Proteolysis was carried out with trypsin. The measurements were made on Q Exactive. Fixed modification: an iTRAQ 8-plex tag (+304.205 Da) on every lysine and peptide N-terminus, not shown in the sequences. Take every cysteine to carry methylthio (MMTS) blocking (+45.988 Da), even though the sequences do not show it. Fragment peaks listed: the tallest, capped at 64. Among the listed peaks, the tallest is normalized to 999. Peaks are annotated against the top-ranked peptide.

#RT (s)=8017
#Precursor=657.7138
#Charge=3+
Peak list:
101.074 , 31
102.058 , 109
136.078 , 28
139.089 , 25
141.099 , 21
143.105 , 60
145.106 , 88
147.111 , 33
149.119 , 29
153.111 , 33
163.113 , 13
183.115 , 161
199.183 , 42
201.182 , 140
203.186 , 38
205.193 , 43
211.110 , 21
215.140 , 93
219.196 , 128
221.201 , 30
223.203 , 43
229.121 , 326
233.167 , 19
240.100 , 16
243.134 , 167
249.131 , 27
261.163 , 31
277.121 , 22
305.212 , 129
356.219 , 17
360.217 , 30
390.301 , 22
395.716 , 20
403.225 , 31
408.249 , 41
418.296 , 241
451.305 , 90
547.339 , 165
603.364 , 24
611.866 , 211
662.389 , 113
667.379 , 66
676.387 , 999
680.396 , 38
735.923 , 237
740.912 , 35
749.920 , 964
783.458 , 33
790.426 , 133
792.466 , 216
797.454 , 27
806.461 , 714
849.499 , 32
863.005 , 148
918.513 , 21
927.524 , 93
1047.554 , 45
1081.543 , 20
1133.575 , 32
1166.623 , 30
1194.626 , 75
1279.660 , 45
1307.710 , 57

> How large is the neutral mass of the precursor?
Take the m/z, subtract 1.00728, multiply what remains by 3, and you get 1970.120 Da.

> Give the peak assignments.
internal LE-CO 215.140
y2-H2O 229.121
internal LE 243.134
tag ion 305.212
internal LLE 356.219
a1 390.301
b1 418.296
b2 547.339
b5²⁺ 611.866
b6-H2O²⁺ 667.379
b6²⁺ 676.387
b7-H2O²⁺ 740.912
b7²⁺ 749.920
b4 790.426
b8-H2O²⁺ 797.454
b8²⁺ 806.461
b9²⁺ 863.005
b10-H2O²⁺ 918.513
b10²⁺ 927.524

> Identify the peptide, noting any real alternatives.
LEQDKEFLLEV
Certainty: high

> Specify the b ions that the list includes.
b1, b2, b4, b5, b6, b7, b8, b9 and b10.

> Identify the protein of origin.
Putative shikimate O-hydroxycinnamoyltransferase (Lalb_Chr03g0034761, A0A6A4QTJ4, Lupinus albus), residues 474 to 484; it is shared, with other genes numbering 1.